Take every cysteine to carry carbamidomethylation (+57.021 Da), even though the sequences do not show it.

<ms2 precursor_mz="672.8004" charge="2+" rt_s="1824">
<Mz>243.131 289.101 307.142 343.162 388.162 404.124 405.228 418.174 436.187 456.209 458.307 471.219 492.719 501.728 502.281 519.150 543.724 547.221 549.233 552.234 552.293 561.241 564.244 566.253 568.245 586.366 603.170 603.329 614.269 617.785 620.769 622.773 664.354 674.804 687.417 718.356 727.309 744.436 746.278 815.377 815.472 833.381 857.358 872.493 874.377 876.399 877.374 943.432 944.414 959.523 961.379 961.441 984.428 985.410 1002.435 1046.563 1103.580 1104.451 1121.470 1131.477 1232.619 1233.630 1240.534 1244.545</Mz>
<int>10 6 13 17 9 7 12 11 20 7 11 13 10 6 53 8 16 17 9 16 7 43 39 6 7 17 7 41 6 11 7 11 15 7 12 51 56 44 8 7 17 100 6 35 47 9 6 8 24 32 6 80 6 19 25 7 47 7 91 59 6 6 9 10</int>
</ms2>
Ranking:
- NVEQFYQECK: 99%
Modifications: only the fixed ones; Formula: C58H85N15O20S; Monoisotopic mass: 1343.5816 Da; Precursor error: +3.5 ppm; Bond coverage: 7 of 9; Order taken from the database: N1-V2, C9-K10
Ion assignments: 307.142 (y2); 436.187 (y3); 564.244 (y4); 727.309 (y5); 874.377 (y6); 1002.435 (y7); 501.728 (y7(2+)); 1131.477 (y8); 343.162 (b3); 471.219 (b4); 418.174 (y3-H2O); 547.221 (y4-NH3); 857.358 (y6-NH3); 984.428 (y7-H2O); 985.410 (y7-NH3); 492.719 (y7-H2O(2+)); 568.245 (internal EQFY)
Looks chimeric with: IEGSSGAGTQGLLR, 2+, precursor 673.36. Ions: 458.307 (y4); 586.366 (y5); 687.417 (y6); 744.436 (y7); 815.472 (y8); 872.493 (y9); 959.523 (y10); 1046.563 (y11); 1103.580 (y12); 1232.619 (y13)

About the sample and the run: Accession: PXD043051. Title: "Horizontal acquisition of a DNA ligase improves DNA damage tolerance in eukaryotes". The biological source of the sample is Adineta vaga. Conditions of this sample: material: whole animal soluble protein extract. Proteins were proteolysed with trypsin. Mass spectrometer: timsTOF Pro.